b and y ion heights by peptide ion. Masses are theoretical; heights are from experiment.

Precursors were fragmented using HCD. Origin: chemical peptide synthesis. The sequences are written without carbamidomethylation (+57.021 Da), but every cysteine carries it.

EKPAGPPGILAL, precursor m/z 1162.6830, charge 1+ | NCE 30
258.1448	1	b_2
355.1976	8	b_3
426.2347	1	b_4
483.2562	4	b_5
580.3090	4	b_6
583.3813	11	y_6
680.4341	100	y_7
734.3832	5	b_8
737.4556	26	y_8
808.4927	2	y_9
847.4672	16	b_9
905.5455	61	y_10
960.5513	15	b_10
1031.5884	16	b_11
1033.6405	7	y_11

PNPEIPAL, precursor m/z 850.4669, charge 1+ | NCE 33
212.1030	60	b_2
300.1918	34	y_3
309.1557	5	b_3
413.2758	8	y_4
438.1983	100	b_4
551.2824	31	b_5
639.3712	8	y_6
648.3351	3	b_6
719.3723	2	b_7

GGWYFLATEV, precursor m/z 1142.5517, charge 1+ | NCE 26
247.1288	10	y_2
301.1295	28	b_3
464.1928	27	b_4
611.2612	64	b_5
724.3453	100	b_6
795.3824	74	b_7
896.4301	46	b_8
1025.4727	32	b_9

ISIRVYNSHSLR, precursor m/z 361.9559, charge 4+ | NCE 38
175.1190	65	y_1
201.1234	22	b_2
256.6506	21	y_4++
288.2030	19	y_2
300.1666	5	y_5++
375.2350	100	y_3
438.7198	2	y_7++
488.2540	1	y_8++
512.2939	30	y_4
566.3045	3	y_9++
599.3260	15	y_5
713.3689	7	y_6
876.4323	3	y_7

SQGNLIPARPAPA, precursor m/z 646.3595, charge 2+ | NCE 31
187.1077	8	y_2
216.0979	14	b_2
273.1194	3	b_3
387.1623	5	b_4
500.2463	10	b_5
613.3304	4	b_6
679.3886	100	y_7
792.4727	27	y_8
905.5567	7	y_9
1019.5997	4	y_10
1076.6211	20	y_11
1105.6113	4	b_11

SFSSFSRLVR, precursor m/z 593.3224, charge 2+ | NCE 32
175.1190	100	y_1
235.1077	59	b_2
274.1874	7	y_2
315.7059	2	y_5++
322.1397	14	b_3
387.2714	11	y_3
389.2401	4	y_6++
409.1718	2	b_4
432.7561	7	y_7++
456.7323	1	b_8++
476.2722	15	y_8++
549.8063	9	y_9++
630.4045	4	y_5
799.3734	11	b_7
864.5050	4	y_7
912.4574	13	b_8
951.5370	9	y_8
1011.5258	41	b_9

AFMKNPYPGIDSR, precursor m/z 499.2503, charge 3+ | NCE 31
175.1190	4	y_1
219.1128	8	b_2
262.1510	26	y_2
322.6718	16	y_6++
345.1756	2	b_6++
350.1533	1	b_3
377.1779	4	y_3
478.2483	8	b_4
490.2620	2	y_4
547.2834	15	y_5
592.2912	33	b_5
644.3362	100	y_6
689.3439	9	b_6
852.4073	3	b_7
904.4523	4	y_8
1018.4952	1	y_9

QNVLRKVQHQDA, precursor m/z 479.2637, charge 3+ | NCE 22
547.8069	33	y_9++
552.3253	100	b_9++
597.3411	100	y_10++
616.3546	67	b_10++
654.3625	67	y_11++

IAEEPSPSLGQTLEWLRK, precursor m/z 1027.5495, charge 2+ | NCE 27
185.1284	5	b_2
314.1711	11	b_3
443.2137	11	b_4
714.4039	21	y_12++
806.4463	100	y_14++
870.9676	16	y_15++
935.4889	16	y_16++
971.0074	16	y_17++
1130.6317	16	y_9
1427.8005	21	y_12
1514.8325	5	y_13
1611.8854	42	y_14